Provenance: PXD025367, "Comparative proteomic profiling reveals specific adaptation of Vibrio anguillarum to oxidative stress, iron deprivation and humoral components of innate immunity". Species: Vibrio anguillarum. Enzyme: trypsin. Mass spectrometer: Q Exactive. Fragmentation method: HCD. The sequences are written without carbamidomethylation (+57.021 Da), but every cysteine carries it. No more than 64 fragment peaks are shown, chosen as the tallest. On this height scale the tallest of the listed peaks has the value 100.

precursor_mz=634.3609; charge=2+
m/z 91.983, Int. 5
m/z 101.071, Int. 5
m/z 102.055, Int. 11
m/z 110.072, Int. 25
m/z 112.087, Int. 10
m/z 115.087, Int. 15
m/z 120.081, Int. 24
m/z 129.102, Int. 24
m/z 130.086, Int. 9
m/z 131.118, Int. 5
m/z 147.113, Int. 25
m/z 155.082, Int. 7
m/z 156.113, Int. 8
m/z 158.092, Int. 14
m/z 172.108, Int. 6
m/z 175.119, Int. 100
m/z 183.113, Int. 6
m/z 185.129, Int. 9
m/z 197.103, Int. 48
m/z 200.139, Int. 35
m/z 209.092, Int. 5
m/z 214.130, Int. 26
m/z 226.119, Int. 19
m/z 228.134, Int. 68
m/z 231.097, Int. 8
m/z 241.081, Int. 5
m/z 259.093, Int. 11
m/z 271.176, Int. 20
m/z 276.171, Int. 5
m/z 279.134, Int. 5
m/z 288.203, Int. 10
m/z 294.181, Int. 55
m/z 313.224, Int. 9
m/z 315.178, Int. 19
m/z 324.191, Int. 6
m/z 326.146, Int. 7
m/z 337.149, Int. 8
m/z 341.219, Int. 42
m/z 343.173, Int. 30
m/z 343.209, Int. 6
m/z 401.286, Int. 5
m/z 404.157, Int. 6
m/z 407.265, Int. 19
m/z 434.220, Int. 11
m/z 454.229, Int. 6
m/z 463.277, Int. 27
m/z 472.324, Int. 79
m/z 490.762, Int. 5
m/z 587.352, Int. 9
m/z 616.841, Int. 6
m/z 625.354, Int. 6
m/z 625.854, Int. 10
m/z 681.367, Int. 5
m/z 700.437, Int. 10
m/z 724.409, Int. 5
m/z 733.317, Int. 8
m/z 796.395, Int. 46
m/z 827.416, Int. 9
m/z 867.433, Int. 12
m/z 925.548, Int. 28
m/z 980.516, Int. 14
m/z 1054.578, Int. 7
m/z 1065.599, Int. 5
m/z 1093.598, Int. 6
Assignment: GREPQIDALLR (confidence 0.99)
Modified residues: none
Chemical formula: C54H94N18O17
Matched intensity: 60%
Cleavages seen: 8 of 10
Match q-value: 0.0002
Precursor neutral mass: 1266.707 Da
Residues whose order the peaks leave open: G1-R2, P4-Q5
Peak annotations: 101.07: imm Q, 102.06: imm E, 112.09: imm R-NH3, 158.09: y1-NH3, 175.12: y1, 185.13: internal-AL, 197.10: b2-NH3, 214.13: b2, 226.12: internal-PQ, 271.18: y2-NH3, 288.20: y2, 294.18: y5²⁺, 315.18: a3, 326.15: b3-NH3, 343.17: b3, 401.29: y3, 434.22: b8²⁺, 454.23: internal-PQID, 463.28: y8²⁺, 472.32: y4, 490.76: b9²⁺, 587.35: y5, 625.35: precursor-H2O²⁺, 681.37: b6, 700.44: y6, 796.40: b7, 867.43: b8, 925.55: y8, 980.52: b9, 1065.60: a10, 1093.60: b10